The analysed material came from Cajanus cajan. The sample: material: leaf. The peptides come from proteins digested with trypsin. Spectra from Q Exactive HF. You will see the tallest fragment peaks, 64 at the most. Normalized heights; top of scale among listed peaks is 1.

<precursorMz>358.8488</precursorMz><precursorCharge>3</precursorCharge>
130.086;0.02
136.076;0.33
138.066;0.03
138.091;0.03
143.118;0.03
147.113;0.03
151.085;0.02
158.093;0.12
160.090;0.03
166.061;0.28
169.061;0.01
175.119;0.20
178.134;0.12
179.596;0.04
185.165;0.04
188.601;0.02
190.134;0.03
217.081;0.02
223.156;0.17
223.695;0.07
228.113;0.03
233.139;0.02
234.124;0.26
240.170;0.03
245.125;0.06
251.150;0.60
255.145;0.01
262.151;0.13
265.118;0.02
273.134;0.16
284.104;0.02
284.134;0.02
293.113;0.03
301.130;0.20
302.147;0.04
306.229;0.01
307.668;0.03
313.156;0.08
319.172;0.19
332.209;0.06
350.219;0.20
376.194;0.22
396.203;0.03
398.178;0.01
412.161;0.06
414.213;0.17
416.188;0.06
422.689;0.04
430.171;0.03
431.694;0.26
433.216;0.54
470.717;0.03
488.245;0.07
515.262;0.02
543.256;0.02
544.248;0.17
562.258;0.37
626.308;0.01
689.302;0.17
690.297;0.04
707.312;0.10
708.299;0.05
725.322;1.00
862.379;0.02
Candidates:
  VLHYEGGGSR | 0.99
PTMs: none | Elemental formula: C46H71N15O15 | Monoisotopic mass: 1073.5254 Da | Precursor mass error: -0.8 ppm | Explained intensity: 78% | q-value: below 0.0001 | Protein match: beta-galactosidase (KK1_029234, A0A151S2J1)
Peak labels: 175.119 [y1], 262.151 [y2], 319.172 [y3], 160.090 [y3++], 376.194 [y4], 188.601 [y4++], 433.216 [y5], 562.258 [y6], 725.322 [y7], 862.379 [y8], 431.694 [y8++], 350.219 [b3], 158.093 [y1-NH3], 245.125 [y2-NH3], 302.147 [y3-NH3], 151.085 [y3-H2O++], 179.596 [y4-H2O++], 416.188 [y5-NH3], 544.248 [y6-H2O], 707.312 [y7-H2O], 708.299 [y7-NH3], 422.689 [y8-H2O++], 332.209 [b3-H2O], 185.165 [a2], 223.156 [LH-CO internal], 251.150 [LH internal], 265.118 [YE-CO internal], 273.134 [HY-CO internal], 293.113 [YE internal], 301.130 [HY internal], 412.161 [HYE-H2O internal], 414.213 [LHY internal], 430.171 [HYE internal], 543.256 [LHYE internal], 136.076 [Imm-Y]